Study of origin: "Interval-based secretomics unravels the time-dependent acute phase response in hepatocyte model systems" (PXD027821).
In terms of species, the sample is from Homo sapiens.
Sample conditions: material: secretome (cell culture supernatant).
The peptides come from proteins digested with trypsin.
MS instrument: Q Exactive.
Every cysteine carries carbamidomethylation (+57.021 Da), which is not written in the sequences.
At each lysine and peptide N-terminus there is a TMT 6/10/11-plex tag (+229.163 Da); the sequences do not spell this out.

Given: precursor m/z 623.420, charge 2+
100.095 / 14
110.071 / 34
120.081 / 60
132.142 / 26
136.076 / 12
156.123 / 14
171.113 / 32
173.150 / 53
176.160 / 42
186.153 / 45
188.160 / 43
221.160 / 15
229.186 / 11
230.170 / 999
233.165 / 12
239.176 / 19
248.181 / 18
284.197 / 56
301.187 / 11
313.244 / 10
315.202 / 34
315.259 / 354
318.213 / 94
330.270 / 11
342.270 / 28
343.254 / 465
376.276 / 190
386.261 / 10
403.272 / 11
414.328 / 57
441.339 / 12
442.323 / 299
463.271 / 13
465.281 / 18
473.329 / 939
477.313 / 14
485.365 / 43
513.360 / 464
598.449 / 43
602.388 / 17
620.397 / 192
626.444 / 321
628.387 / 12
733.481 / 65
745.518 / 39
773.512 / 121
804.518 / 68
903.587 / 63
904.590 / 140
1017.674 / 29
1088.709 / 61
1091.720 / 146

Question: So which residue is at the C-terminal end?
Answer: Lysine (K).

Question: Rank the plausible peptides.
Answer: IVALFPK (99%)

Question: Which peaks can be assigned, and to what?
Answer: Imm-F (120.081), int(VA) (171.113), intact tag (230.170), int(VAL) (284.197), a1 (315.259), b1 (343.254), y1 (376.276), a2 (414.328), b2 (442.323), y2 (473.329), a3 (485.365), b3 (513.360), a4 (598.449), y3-H2O (602.388), y3 (620.397), b4 (626.444), y4 (733.481), a5 (745.518), b5 (773.512), y5 (804.518), y6 (903.587)

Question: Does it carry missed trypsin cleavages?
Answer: No, none.

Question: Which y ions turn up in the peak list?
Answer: y1, y2, y3, y4, y5 and y6.

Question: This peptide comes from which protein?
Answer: Glycogen phosphorylase, liver form (PYGL, P06737), residues 415 to 421.

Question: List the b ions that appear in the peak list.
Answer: b1, b2, b3, b4 and b5.